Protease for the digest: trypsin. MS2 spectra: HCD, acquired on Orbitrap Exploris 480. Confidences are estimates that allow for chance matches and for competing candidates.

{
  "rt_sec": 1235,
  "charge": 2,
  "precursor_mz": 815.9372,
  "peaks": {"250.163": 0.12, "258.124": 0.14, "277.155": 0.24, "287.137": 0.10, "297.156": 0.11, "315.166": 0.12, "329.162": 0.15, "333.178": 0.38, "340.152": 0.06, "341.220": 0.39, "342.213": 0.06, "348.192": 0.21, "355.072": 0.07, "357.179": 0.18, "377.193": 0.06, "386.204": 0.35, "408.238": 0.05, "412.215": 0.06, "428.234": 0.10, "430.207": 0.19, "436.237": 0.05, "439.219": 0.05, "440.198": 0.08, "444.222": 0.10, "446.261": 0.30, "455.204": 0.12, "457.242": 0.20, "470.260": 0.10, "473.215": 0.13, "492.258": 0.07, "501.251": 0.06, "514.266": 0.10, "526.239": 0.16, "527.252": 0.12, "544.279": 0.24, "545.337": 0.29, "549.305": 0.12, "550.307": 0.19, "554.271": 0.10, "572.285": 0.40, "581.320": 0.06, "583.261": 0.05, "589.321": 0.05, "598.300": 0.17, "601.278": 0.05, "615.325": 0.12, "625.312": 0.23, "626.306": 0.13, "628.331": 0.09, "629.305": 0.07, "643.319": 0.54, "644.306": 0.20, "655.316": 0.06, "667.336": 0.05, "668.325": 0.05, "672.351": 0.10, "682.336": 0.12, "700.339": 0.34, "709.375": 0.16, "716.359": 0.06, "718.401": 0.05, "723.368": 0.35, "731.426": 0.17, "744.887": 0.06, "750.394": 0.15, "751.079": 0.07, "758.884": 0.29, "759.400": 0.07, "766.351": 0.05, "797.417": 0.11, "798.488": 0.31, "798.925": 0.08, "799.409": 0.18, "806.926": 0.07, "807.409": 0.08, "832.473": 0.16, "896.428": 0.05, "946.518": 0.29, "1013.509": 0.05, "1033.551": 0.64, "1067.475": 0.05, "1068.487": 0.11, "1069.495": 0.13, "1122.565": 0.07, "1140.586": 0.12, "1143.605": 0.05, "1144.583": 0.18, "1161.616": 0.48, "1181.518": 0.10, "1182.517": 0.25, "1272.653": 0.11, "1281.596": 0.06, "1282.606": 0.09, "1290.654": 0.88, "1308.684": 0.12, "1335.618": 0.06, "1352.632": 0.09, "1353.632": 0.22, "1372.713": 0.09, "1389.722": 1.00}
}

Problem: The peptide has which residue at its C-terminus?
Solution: That is lysine (K).

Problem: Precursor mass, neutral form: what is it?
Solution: 1629.860 Da, obtained as 2 × (m/z − 1.00728).

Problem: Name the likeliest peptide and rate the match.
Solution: LQVEQSNTSVVLGEK (prob. 99%)

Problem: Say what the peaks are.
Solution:
315.166: y3-H2O
333.178: y3
341.220: b3
357.179: internal QVE
446.261: y4
470.260: b4
545.337: y5
581.320: y11^2+
667.336: b6-H2O
668.325: b6-NH3
731.426: y7
750.394: y14-H2O^2+
759.400: y14^2+
799.409: b7
806.926: parent-H2O^2+
807.409: parent-NH3^2+
832.473: y8
946.518: y9
1033.551: y10
1069.495: b10-NH3
1143.605: y11-H2O
1144.583: y11-NH3
1161.616: y11
1272.653: y12-H2O
1290.654: y12
1372.713: y13-NH3
1389.722: y13

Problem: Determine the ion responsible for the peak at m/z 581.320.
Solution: m/z 581.320 is identified as y11^2+, representing the last 11 residues (QSNTSVVLGEK), charge 2+.

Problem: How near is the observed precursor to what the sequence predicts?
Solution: The theoretical m/z is 815.9360, which gives an error of +1.5 ppm.

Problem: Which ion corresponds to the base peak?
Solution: The identity of the m/z 1389.722 peak is y13: the last 13 residues (VEQSNTSVVLGEK), charge 1+.

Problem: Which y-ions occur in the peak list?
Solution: y3, y4, y5, y7, y8, y9, y10, y11, y12, y13 and y14.